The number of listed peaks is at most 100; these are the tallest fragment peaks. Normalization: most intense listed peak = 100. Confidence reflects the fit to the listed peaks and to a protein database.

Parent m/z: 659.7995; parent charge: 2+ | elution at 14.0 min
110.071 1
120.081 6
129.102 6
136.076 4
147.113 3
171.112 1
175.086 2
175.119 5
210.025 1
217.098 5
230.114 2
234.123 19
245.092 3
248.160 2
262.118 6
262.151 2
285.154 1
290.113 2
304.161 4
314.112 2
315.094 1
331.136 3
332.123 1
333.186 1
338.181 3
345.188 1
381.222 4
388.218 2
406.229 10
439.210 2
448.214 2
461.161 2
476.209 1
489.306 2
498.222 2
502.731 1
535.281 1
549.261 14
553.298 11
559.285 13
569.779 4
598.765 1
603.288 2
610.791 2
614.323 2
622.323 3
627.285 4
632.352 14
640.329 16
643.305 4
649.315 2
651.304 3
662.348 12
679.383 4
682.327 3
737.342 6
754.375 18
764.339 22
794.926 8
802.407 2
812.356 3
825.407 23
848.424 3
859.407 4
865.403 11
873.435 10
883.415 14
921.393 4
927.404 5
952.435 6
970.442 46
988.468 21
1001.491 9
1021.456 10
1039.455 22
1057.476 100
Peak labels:
120.081 imm F
129.102 y_1-H2O
147.113 y_1
234.123 a_2
245.092 b_2-NH3
248.160 y_2
262.118 b_2
331.136 b_3-H2O
332.123 b_3-NH3
388.218 y_4-H2O
406.229 y_4
535.281 y_5-H2O
553.298 y_5
622.323 y_6-H2O
640.329 y_6
737.342 y_7-NH3
754.375 y_7
865.403 y_8-H2O
883.415 y_8
952.435 y_9-H2O
970.442 y_9
1057.476 y_10
Peptide candidates:
#1 NFSSENSFGTTK: 0.99
Chemical formula: C56H83N15O22
Calculated monoisotopic mass: 1317.5837 Da
Mass error: +0.6 ppm
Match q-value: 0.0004
Protein match: Uncharacterized protein (PPAR00522_LOCUS1152, A0A7S0UJV7)
Order not fixed by the main ion series: N1-F2, G9-T10
Probably mixed in: M[Oxidation]KETQKDIYYITGESR/3 at m/z 659.99, with y_1 175.119, y_2 262.151, y_4 448.214, y_5 549.261, y_6 662.348, y_7 825.407, y_8 988.468

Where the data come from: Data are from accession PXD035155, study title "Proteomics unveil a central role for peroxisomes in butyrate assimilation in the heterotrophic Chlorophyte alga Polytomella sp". The sample was prepared from Polytomella sp. SAG 198.80. Conditions of this sample: strain: SAG 198.80; material: cells; medium: HAP medium with acetate (1 gC/L); time: exponential growth phase. Cleaved with trypsin. Acquisition was done on Q Exactive HF.